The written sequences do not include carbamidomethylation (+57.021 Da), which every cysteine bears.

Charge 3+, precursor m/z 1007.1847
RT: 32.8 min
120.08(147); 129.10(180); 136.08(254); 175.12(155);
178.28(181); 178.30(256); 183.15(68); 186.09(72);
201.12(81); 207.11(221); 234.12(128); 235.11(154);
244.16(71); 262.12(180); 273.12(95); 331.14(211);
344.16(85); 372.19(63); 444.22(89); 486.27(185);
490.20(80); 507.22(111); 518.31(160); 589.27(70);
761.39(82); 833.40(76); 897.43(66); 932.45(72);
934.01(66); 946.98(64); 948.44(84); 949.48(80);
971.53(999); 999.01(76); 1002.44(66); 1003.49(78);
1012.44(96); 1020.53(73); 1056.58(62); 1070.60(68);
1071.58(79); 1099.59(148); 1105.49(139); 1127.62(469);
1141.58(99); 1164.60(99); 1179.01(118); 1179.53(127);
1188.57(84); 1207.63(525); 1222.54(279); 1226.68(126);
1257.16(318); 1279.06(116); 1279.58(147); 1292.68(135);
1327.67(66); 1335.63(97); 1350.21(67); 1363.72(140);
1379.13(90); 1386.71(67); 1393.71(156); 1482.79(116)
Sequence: YASNAVSESMIREVAGQVGVPLQDLMVR
Match probability: 0.99
Lower-ranked matches: none in contention
Chemical formula: C129H215N37O42S2 | Theoretical neutral mass: 3018.5267 Da | Intensity explained: 54% | Cleavages seen: 15 of 27 | Observed mass: 3018.532 Da
Explained peaks:
* 136.08 = Imm-Y
* 175.12 = y1+
* 186.09 = internal NA
* 207.11 = a2+
* 235.11 = b2+
* 273.12 = internal ASN
* 344.16 = internal ASNA
* 372.19 = internal SNAV
* 486.27 = y8++
* 490.20 = b5-NH3+
* 507.22 = b5+
* 518.31 = y4+
* 589.27 = b6-NH3+
* 761.39 = y6+
* 833.40 = b16++
* 897.43 = b17++
* 934.01 = y17++
* 946.98 = b18++
* 971.53 = y8+
* 1070.60 = y9+
* 1099.59 = y20++
* 1127.62 = y10+
* 1207.63 = y22++
* 1226.68 = y11+
* 1257.16 = y23++
* 1292.68 = y24++
* 1482.79 = y14+

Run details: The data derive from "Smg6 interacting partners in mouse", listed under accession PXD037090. Sample from Mus musculus. Sample details: material: chromatoid body from testis; genotype: control (Smg6 floxed, Ngn3-Cre negative); extract: DDX4 immunoprecipitation (chromatoid body isolation). The peptides come from proteins digested with trypsin. Fragment spectra were generated by HCD and measured on LTQ Orbitrap Elite.